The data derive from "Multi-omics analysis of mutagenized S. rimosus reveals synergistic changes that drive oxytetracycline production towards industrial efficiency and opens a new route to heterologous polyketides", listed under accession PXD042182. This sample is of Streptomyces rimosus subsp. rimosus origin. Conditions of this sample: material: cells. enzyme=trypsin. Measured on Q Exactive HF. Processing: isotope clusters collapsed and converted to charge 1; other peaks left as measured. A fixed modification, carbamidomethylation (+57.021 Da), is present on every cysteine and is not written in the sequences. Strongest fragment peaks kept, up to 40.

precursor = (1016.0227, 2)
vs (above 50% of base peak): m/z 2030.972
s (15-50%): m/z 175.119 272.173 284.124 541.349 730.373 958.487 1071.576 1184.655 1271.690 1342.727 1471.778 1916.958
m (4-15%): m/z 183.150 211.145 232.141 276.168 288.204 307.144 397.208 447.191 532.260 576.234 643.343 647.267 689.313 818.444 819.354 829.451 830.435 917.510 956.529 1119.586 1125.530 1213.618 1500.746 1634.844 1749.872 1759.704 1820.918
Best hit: LPADYEASLIEVSPEELR
P(correct): 90%
Other possibilities: n/a
Error: +4.9 ppm
Matched intensity: 56%
Source protein: Uncharacterized protein (SRIMR7_23415, A0ABY3Z9I5)
Residues: 70-87
Precursor neutral mass: 2030.031 Da
Ions assigned:
m/z 1342.727: y12
m/z 1071.576: y9
m/z 1271.690: y11
m/z 958.487: y8
m/z 730.373: y6
m/z 1471.778: y13
m/z 284.124: internal-PAD
m/z 175.119: y1
m/z 1184.655: y10
m/z 829.451: y7
m/z 576.234: internal-PADYE
m/z 643.343: y5
m/z 211.145: b2
m/z 183.150: a2
m/z 647.267: internal-PADYEA
m/z 447.191: internal-PADY
m/z 397.208: b4
m/z 1634.844: y14
m/z 1820.918: y16
m/z 1749.872: y15
m/z 689.313: b6
m/z 288.204: y2